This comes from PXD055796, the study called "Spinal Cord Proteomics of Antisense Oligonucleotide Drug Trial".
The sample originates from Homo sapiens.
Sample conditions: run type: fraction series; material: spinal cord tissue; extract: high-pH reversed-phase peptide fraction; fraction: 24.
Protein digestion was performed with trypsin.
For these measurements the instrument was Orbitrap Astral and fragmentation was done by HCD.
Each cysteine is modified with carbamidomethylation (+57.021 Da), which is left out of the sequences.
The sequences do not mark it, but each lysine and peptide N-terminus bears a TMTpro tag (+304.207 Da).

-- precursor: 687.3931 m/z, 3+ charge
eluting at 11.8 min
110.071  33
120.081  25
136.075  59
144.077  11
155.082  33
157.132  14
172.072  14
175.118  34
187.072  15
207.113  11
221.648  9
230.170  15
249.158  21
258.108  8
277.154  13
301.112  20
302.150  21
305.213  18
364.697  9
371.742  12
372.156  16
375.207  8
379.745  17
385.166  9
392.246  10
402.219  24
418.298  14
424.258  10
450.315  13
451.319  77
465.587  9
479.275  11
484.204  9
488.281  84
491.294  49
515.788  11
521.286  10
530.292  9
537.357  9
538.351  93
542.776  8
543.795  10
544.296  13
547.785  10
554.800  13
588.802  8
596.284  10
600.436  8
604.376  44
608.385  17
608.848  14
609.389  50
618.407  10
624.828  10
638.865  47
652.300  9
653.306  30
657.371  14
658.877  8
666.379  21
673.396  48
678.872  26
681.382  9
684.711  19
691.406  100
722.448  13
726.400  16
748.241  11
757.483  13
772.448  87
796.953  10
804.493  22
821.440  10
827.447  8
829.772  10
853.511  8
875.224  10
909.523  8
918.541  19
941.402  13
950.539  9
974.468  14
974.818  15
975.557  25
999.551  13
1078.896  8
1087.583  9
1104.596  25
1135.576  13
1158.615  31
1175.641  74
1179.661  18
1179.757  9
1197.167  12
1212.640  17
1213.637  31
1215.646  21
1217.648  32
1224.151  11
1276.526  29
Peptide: WLSINGEAIYASK, 99%
Elemental formula: C83[13C]14H152N18[15N]4O26; Calculated mass: 2059.1599 Da; Cleavages seen: 12 of 12; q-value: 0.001; Protein: Tissue alpha-L-fucosidase (FUCA1, P04066); Position in protein: 361-373; Species: Homo sapiens
Explained peaks:
y1 451.319
y2 538.351
y3 609.389
y4 772.448
b1 491.294
b2 604.376
b3 691.406
b4 804.493
b5 918.541
b6 975.557
b7 1104.596
b8 1175.641
b3-H2O 673.396
b7-NH3 1087.583
b8-NH3 1158.615
prec-H2O+++ 681.382
internal GEA 258.108
internal NGE 301.112
imm(Y) 136.075
whole tag 305.213